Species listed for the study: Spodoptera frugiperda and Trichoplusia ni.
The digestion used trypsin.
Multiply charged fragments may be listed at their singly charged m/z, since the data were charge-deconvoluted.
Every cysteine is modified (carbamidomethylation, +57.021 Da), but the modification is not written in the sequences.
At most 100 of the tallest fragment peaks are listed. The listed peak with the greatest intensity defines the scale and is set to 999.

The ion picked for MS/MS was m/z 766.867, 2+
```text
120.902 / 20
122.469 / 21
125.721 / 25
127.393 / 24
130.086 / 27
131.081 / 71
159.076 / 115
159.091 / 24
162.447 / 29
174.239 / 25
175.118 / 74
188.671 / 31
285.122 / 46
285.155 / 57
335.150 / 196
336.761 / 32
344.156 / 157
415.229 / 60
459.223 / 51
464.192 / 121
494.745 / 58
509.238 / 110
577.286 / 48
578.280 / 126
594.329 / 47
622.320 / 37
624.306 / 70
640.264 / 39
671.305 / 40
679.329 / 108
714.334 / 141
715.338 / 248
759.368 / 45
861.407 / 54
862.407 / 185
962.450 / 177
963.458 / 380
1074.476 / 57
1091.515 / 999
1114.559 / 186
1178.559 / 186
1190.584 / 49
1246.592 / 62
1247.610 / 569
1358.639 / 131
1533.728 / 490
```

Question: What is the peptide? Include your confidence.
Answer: SAQGVQTFHIECR [0.99]

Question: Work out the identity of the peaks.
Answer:
| m/z | ion |
|---|---|
| 131.08 | a2 |
| 159.08 | b2 |
| 175.12 | y1 |
| 285.16 | internal QGV |
| 335.15 | y2 |
| 344.16 | b4 |
| 464.19 | y3 |
| 714.33 | y5 |
| 861.41 | y6 |
| 962.45 | y7 |
| 1246.59 | y10 |

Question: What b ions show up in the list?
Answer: b2 and b4.

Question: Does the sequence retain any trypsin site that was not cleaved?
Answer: None present.

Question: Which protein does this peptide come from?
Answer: Spectrin beta chain, non-erythrocytic 2 (LOC118267743, A0A9R0DMT1, Spodoptera frugiperda), residues 950 to 962 (other genes whose proteins hold it: 2).

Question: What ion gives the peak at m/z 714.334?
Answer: What appears at m/z 714.334 is y5, namely the last 5 residues (HIECR), charge 1+.